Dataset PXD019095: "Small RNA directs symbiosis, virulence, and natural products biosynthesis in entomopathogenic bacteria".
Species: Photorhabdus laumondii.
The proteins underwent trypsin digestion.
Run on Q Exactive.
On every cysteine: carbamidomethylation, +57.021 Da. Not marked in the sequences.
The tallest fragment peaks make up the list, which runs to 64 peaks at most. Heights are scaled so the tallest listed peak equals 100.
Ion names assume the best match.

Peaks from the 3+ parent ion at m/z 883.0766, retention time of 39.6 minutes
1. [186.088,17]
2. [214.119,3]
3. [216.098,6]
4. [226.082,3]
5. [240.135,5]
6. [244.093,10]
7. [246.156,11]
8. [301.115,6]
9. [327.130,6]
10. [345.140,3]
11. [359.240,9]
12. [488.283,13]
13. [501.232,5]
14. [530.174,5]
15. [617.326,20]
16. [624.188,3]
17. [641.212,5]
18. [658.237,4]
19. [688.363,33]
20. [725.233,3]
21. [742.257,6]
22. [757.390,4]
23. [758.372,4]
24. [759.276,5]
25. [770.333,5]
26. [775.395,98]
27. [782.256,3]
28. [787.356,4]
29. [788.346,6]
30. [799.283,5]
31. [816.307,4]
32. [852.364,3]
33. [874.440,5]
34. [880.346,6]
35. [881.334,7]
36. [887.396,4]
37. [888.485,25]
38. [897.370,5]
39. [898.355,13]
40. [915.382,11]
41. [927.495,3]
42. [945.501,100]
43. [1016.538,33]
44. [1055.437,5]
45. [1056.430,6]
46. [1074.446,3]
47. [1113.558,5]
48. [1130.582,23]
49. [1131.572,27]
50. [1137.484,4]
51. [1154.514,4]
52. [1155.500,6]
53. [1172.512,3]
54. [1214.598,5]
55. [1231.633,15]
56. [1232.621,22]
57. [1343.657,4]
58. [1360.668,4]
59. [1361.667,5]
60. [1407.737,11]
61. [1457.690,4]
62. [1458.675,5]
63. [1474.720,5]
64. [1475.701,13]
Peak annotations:
945.501 y9
775.395 y7
688.363 y6
1016.538 y10
1131.572 y11 isotope
888.485 y8
1130.582 y11
1232.621 y12 isotope
617.326 y5
186.088 b2
1231.633 y12
898.355 b9-17
488.283 y4
1475.701 y14
915.382 b9
246.156 y2
244.093 internal DQ
359.240 y3
1155.500 b12-17
327.130 internal DQT-18
301.115 b3
1056.430 b11-17
216.098 internal TN
1361.667 y13 isotope
1458.675 y14-17
1055.437 b11-18
799.283 b8-17
641.212 b6-17
897.370 b9-18
1113.558 y11-17
1214.598 y12-17
1360.668 y13
1457.690 y14-18
758.372 y7-17
816.307 b8
1343.657 y13-17
1154.514 b12-18
757.390 y7-18
887.396 a9
1172.512 b12
214.119 internal GVG
345.140 internal DQT
927.495 y9-18
Interpretation: NADNDQTGVGTVN[+0.9840]ETNAGLSAEELAR (60%); NADNDQTGVGTVNETN[+0.9840]AGLSAEELAR (30%)
Protein: Peptidoglycan-associated lipoprotein (pal, A0A6L9JI69); Residues: 27-52; Protein's organism: Photorhabdus laumondii; Neutral mass: 2646.208 Da